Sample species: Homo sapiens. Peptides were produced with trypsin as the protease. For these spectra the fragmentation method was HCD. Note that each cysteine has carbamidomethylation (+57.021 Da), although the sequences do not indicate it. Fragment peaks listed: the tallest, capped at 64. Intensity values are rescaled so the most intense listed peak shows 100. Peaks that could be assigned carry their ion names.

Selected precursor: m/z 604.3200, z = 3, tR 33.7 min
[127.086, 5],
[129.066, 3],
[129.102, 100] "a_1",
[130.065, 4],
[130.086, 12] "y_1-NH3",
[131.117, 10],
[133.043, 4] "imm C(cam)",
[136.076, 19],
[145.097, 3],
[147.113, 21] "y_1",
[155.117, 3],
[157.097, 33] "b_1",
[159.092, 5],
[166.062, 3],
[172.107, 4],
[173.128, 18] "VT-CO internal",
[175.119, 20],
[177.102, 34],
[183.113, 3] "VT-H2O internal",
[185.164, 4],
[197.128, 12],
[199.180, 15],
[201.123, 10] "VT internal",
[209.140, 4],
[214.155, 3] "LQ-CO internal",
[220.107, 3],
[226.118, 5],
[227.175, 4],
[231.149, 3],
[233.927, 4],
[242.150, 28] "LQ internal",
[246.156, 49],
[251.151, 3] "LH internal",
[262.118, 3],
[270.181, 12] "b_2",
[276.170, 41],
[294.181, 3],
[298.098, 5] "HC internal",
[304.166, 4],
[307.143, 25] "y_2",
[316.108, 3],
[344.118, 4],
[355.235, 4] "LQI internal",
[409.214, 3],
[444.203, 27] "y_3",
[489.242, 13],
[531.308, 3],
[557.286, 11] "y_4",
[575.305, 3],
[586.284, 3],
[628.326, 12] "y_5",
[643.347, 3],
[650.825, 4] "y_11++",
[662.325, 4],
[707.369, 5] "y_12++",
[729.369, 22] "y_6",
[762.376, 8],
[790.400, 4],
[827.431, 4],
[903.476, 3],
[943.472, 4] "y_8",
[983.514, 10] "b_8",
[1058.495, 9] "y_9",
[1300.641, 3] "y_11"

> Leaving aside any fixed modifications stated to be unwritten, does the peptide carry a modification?
Modified: yes (carbamylation on the N-terminus).

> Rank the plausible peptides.
* [Carbamyl]-ILQINKDDVTALHCK - 99%

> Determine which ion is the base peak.
That's a_1 at m/z 129.102, in other words the first residue (I), charge 1+, minus CO.

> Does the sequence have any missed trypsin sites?
Yes, 1; the enzyme did not cut after K6.